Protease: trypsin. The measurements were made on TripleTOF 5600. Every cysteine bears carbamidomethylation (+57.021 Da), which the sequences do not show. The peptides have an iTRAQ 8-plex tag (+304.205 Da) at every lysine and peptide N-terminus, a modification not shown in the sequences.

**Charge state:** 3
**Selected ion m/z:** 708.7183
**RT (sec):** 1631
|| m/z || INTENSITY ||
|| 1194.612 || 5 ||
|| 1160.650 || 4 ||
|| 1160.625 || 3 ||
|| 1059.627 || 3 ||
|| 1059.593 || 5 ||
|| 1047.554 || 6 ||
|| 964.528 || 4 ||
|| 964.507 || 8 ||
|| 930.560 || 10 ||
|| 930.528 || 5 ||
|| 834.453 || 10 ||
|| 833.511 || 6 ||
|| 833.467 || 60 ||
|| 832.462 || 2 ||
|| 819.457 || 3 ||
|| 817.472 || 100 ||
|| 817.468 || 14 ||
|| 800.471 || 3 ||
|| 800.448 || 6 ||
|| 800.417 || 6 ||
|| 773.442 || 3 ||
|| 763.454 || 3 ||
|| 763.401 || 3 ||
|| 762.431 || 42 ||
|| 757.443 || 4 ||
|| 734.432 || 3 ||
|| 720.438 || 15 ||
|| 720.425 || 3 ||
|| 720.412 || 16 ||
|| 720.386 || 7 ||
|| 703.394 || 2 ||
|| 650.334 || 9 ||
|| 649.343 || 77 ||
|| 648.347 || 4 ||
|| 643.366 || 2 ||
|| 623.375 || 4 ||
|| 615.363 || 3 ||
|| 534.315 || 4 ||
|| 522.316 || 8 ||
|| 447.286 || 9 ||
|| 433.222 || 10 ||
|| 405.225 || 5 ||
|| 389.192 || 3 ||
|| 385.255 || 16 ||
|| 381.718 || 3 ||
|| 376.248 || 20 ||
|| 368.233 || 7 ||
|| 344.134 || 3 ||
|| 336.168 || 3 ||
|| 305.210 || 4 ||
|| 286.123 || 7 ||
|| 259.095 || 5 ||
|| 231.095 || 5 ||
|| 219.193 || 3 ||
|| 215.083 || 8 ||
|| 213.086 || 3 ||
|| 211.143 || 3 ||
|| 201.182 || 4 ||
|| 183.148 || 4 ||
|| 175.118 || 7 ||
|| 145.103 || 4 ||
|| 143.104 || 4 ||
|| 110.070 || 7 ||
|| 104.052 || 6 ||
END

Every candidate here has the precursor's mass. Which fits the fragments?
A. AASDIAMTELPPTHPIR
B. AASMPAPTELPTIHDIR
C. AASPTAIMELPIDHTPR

Pick A, AASDIAMTELPPTHPIR.

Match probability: 0.99
Ions assigned:
104.05 imm. M
110.07 imm. H
175.12 y1
183.15 int. LP-CO
211.14 int. LP
305.21 intact tag
336.17 int. PTH
368.23 y3-NH3
376.25 b1
385.26 y3
433.22 int. PPTH
447.29 b2
522.32 y4
534.32 b3
623.38 y5
649.34 b4
703.39 y6-NH3
720.41 y6
734.43 a5
762.43 b5
800.45 y7-NH3
817.47 y7
833.47 b6
930.56 y8
964.51 b7
1047.55 b8-H2O
1059.59 y9
1160.65 y10
1194.61 b9